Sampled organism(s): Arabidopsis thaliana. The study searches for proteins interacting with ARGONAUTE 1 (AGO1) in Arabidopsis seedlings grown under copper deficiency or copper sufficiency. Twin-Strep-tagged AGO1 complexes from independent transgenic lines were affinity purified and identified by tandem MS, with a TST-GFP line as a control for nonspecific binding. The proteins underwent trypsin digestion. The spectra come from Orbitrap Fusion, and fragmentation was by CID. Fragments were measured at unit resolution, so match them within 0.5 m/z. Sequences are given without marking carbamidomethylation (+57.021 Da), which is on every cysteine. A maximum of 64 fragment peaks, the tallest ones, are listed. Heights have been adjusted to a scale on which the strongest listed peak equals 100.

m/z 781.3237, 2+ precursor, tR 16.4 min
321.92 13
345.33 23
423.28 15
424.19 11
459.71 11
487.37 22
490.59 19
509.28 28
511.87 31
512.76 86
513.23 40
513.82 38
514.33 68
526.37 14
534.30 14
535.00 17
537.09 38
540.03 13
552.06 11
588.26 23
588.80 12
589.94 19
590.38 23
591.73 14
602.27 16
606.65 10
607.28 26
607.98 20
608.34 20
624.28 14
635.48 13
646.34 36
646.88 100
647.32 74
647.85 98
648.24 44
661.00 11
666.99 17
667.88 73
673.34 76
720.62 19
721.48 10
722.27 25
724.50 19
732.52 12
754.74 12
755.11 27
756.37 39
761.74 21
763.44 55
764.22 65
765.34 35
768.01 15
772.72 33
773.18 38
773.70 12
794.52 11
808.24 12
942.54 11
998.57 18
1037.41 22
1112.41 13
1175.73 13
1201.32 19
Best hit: SENGHDDGESTASAGK
Est. probability: 0.90
Runners-up: n/a
Modified residues: none | Precursor error: +2.6 ppm | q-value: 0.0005 | Measured neutral mass: 1560.633 Da | Residues whose order the peaks leave open: S1-E2, N3-H5, G8-S10, T11-K16
Fragment ions:
m/z 534.30: y6
m/z 1037.41: y11
m/z 673.34: y14^2
m/z 755.11: b7
m/z 1112.41: b11-NH3
m/z 772.72: parent-H2O^2
m/z 773.18: parent-NH3^2